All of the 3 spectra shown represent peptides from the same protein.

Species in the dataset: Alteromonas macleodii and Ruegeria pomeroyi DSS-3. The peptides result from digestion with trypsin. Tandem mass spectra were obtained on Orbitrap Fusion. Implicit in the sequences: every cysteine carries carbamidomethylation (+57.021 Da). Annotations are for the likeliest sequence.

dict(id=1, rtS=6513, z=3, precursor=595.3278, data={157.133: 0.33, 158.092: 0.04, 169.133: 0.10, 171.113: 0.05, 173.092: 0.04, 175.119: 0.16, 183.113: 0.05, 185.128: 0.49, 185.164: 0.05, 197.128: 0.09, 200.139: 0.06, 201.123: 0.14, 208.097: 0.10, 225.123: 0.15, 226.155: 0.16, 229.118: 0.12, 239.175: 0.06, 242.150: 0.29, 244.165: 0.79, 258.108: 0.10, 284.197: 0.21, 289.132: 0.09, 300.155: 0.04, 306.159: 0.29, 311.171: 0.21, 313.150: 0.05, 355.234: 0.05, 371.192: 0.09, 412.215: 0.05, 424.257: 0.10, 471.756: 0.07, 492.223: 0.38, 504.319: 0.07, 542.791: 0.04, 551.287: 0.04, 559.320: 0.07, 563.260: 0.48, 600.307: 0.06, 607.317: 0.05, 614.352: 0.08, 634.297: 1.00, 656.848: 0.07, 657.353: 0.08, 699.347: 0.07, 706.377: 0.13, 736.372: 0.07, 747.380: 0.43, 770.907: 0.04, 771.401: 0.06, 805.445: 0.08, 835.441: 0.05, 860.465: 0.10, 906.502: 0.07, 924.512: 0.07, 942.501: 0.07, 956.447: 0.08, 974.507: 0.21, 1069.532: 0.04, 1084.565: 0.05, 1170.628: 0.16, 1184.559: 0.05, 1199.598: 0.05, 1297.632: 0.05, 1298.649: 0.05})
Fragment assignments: 157.13: a2+, 158.09: y1-NH3+, 169.13: int. PV-CO, 171.11: int. VA, 173.09: int. AT, 175.12: y1+, 185.13: b2+, 197.13: int. PV, 258.11: int. AGE, 284.20: b3+, 289.13: y2-NH3+, 306.16: y2+, 311.17: int. PVN, 355.23: b4+, 424.26: int. PVNL, 492.22: y4+, 563.26: y5+, 614.35: b7+, 634.30: y6+, 706.38: y14-H2O++, 747.38: y7+, 860.47: y8+, 906.50: b10-H2O+, 924.51: b10+, 974.51: y9+, 1170.63: y11+
Candidates:
- ALVATGTPVNLLAAGEMR, confident, 99%
Likely co-fragmented peptide: LQEVLDAAHVSDFLPK [z=3] - 242.15: b2+, 244.17: y2+, 371.19: b3+, 504.32: y4+, 805.45: y7+, 942.50: y8+, 1199.60: y11+

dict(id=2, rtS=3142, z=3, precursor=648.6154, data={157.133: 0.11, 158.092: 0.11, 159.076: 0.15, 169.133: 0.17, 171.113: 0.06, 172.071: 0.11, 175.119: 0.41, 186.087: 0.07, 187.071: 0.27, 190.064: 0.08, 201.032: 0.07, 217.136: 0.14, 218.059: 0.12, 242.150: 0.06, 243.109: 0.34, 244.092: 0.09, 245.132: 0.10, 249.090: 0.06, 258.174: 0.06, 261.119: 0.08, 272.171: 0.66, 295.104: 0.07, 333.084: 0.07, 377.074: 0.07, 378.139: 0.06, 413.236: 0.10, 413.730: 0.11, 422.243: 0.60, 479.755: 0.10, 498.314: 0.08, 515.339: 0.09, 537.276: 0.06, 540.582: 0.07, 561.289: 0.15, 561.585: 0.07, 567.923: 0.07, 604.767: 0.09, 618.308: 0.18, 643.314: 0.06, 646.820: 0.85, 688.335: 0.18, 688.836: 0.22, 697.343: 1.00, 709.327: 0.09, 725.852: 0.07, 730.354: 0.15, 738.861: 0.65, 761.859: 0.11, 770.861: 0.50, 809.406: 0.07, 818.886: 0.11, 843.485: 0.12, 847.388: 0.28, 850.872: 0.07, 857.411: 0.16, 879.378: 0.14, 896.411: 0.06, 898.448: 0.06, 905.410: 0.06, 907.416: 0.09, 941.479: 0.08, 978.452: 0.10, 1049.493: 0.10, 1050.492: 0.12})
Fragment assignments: 158.09: y1-NH3+, 159.08: a2+, 172.07: int. GN, 175.12: y1+, 187.07: b2+, 190.06: int. GC-CO, 218.06: int. GC, 244.09: b3+, 249.09: int. M[Oxidation]T, 258.17: y4++, 333.08: int. DGC, 413.24: y7-H2O++, 413.73: y7-NH3++, 422.24: y7++, 479.76: y8++, 498.31: y4-NH3+, 515.34: y4+, 561.29: y9++, 618.31: y10++, 646.82: y11++, 688.34: y12-H2O++, 688.84: y12-NH3++, 697.34: y12++, 738.86: y13-CH4SO++, 761.86: y13-H2O++, 770.86: y13++, 843.49: y7+, 847.39: y15-CH4SO++, 850.87: y14++, 879.38: y15++, 941.48: y8-NH3+
Candidates:
- ADGCM[Oxidation]TGNYDQAEALRR, confident, 99%

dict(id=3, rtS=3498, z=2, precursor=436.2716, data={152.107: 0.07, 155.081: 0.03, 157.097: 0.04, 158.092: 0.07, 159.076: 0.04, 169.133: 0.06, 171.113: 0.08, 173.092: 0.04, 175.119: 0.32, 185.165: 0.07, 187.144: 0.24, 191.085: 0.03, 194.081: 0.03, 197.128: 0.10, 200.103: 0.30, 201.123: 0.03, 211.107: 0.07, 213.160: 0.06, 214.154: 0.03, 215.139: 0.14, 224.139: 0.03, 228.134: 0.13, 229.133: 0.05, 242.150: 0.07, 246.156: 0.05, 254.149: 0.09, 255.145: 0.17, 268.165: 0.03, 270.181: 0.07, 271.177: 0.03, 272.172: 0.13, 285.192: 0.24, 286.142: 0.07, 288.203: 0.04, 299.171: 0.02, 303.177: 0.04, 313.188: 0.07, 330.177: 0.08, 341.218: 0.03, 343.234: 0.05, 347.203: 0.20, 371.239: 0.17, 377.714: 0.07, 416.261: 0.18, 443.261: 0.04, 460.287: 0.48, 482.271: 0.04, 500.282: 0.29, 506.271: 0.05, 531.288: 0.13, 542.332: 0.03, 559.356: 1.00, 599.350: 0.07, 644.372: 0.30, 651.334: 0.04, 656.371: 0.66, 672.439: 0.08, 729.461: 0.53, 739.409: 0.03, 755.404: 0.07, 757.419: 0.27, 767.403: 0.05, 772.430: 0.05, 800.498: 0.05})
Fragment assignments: 155.08: int. TA-H2O, 158.09: y1-NH3+, 171.11: int. GI, 173.09: int. TA, 175.12: y1+, 185.17: int. IV-CO, 200.10: b3+, 213.16: int. IV, 242.15: int. AGI, 246.16: y2+, 270.18: int. GIV, 271.18: y5-H2O++, 285.19: a4+, 313.19: b4+, 330.18: y3-NH3+, 341.22: int. AGIV, 347.20: y3+, 443.26: y4-NH3+, 460.29: y4+, 542.33: y5-NH3+, 559.36: y5+, 672.44: y6+, 729.46: y7+, 800.50: y8+
Candidates:
- AAGIVLTAR, confident, 99%
Likely co-fragmented peptide: LTGVEVPR [z=2] - 215.14: b2+, 272.17: y2+, 371.24: y3+, 500.28: y4+, 599.35: y5+, 656.37: y6+, 757.42: y7+

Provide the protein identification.
Carboxyvinyl-carboxyphosphonate phosphorylmutase (SPO1085, Q5LUG9, Ruegeria pomeroyi).

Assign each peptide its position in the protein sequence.
AAGIVLTAR (142-150), ADGCMTGNYDQAEALRR (151-167), ALVATGTPVNLLAAGEMR (191-208).

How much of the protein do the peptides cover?
The coverage comes to 44 of 268 residues, or 16%.